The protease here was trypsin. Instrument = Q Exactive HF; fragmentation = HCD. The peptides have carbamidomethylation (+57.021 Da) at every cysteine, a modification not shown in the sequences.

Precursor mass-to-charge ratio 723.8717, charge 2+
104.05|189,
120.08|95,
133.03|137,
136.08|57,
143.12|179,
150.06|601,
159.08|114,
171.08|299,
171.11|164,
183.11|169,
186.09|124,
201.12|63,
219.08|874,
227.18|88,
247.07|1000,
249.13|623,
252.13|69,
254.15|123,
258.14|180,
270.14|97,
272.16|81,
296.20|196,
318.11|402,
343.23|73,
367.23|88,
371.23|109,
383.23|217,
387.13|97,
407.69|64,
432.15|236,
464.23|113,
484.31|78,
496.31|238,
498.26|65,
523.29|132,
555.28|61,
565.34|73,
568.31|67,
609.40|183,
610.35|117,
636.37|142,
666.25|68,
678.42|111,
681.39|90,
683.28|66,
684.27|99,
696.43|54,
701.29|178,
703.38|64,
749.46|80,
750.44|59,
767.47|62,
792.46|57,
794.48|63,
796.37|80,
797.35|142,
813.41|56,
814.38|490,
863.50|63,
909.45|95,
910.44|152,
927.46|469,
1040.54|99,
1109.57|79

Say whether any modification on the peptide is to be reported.
No, none.

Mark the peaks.
imm M at 104.05, AV-CO internal at 143.12, y(1) at 150.06, SA internal at 159.08, AV internal at 171.11, LS-H2O internal at 183.11, AN internal at 186.09, LS internal at 201.12, a(2) at 219.08, LL internal at 227.18, b(2) at 247.07, y(2) at 249.13, PTA-H2O internal at 252.13, LSA-H2O internal at 254.15, SAV internal at 258.14, PTA internal at 270.14, LSA internal at 272.16, b(3) at 318.11, LSAV internal at 371.23, PTAL internal at 383.23, b(4) at 432.15, PTALL internal at 496.31, PTALLL internal at 609.40, b(7)-H2O at 683.28, b(7)-NH3 at 684.27, b(7) at 701.29, b(8)-H2O at 796.37, b(8)-NH3 at 797.35, b(8) at 814.38, b(9)-H2O at 909.45, b(9)-NH3 at 910.44, b(9) at 927.46, b(10) at 1040.54, b(11)-H2O at 1109.57

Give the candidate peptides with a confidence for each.
DMANPTALLLSAVM
Assignment confidence: secure
Close rivals: none

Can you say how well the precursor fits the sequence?
Theory gives m/z 723.8702; the error is then +2.1 ppm.

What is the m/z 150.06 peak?
The signal at m/z 150.06 is annotated y(1): the last residue (M), charge 1+.

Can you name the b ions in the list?
b2, b3, b4, b7, b8, b9 and b10.

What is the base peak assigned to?
At m/z 247.07 the ion is b(2), which denotes the first 2 residues (DM), charge 1+.